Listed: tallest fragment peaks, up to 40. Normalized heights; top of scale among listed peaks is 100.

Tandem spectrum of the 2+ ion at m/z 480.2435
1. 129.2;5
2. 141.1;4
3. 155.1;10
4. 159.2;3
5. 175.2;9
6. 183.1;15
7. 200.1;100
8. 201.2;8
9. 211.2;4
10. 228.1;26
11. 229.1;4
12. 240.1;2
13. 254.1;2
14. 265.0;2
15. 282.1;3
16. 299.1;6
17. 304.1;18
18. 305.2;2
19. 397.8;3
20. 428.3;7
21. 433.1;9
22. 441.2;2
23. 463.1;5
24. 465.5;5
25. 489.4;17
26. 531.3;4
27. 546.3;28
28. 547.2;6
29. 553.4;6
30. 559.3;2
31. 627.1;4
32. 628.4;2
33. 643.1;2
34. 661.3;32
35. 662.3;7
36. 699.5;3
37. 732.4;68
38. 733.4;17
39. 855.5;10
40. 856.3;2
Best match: NLADLEER
Confidence: firm, 99%
Not ruled out: none close
Molecular formula: C39H66N12O16
Monoisotopic mass: 958.4720 Da
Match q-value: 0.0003
Identified fragments: 175.2 -> y1, 304.1 -> y2, 433.1 -> y3, 546.3 -> y4, 661.3 -> y5, 732.4 -> y6, 228.1 -> b2, 299.1 -> b3, 211.2 -> b2-NH3, 282.1 -> b3-NH3, 200.1 -> a2, 628.4 -> a6, 547.2 -> y4 13C, 662.3 -> y5 13C, 733.4 -> y6 13C

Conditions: Species: Methylorubrum extorquens PA1. Experimental condition: strain: PA1; material: bacterial cells. Digest: trypsin. Recorded with HCD fragmentation (instrument: Orbitrap Fusion). Fragments were measured at unit resolution, so match them within 0.5 m/z.